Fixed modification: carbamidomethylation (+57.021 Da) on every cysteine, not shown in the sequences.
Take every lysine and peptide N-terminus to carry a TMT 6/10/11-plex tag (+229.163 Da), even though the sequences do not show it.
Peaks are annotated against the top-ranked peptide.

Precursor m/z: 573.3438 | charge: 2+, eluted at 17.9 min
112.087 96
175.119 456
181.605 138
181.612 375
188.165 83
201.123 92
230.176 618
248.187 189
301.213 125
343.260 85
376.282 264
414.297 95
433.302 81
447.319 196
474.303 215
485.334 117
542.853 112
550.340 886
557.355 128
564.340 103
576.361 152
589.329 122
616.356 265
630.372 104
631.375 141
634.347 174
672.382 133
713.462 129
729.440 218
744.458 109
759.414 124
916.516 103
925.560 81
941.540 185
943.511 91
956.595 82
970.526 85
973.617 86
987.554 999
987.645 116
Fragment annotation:
m/z 175.119: y1+ +R
m/z 474.303: y4+ +SIV
m/z 589.329: y5+ +D
m/z 343.260: b1+ +L
m/z 557.355: b3+ +VD
m/z 672.382: b4+ +D
m/z 759.414: b5+ +S
m/z 564.340: parent-H2O++
m/z 112.087: imm. R-NH3
Putative peptide: LVDDSIVR, about even or LVDDSLVR, about even
These differ only by I and L, which have the same mass.

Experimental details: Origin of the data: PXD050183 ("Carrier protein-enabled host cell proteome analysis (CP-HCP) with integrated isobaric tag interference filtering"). The sample analysed here came from Escherichia coli. The sample: strain: DH5-alpha; material: cell lysate digest; medium: LB broth. The protein sample was treated with trypsin for digestion. Fragmentation was carried out by HCD, with Orbitrap Fusion as the instrument.